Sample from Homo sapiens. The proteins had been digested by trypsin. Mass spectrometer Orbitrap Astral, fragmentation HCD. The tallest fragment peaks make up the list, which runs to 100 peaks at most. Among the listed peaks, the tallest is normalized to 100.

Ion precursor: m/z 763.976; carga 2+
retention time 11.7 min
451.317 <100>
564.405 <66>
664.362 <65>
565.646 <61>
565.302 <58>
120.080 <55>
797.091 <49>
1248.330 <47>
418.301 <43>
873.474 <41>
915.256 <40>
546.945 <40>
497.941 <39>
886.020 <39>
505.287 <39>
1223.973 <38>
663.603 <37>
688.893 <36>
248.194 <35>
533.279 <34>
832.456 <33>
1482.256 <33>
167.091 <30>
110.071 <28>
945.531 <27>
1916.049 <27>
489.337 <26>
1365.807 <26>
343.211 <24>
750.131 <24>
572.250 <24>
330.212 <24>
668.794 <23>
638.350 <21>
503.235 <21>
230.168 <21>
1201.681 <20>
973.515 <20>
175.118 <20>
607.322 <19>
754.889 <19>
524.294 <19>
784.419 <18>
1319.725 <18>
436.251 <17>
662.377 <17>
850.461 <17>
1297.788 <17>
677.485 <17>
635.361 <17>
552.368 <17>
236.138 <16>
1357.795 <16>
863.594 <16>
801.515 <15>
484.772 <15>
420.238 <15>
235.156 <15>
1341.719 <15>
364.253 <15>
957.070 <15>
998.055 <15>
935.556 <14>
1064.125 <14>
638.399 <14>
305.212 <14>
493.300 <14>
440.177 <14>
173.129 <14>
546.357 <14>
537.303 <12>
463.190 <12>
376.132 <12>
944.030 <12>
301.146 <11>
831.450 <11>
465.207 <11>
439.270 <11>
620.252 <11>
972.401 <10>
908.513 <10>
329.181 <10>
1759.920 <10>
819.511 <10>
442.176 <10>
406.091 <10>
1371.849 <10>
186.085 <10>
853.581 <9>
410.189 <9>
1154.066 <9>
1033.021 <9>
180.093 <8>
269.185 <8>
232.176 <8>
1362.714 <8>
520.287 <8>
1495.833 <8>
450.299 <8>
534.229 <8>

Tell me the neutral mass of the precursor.
1525.937 Da, found by subtracting 1.00728 from the m/z and multiplying the difference by 2.

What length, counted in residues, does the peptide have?
8 residues long.

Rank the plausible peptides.
[+304.2071]-MLDSVLLK[+304.2071]
Estimated confidence: good

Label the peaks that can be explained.
mz,ion
451.317,y1+
564.405,y2+
677.485,y3+
863.594,y5+
546.357,y7++
436.251,b1+
664.362,b3+
850.461,b5+
832.456,b5-H2O+
945.531,b6-H2O+
305.212,cleaved tag

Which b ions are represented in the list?
b1, b3 and b5.

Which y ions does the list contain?
y1, y2, y3, y5 and y7.

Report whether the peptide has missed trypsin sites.
No.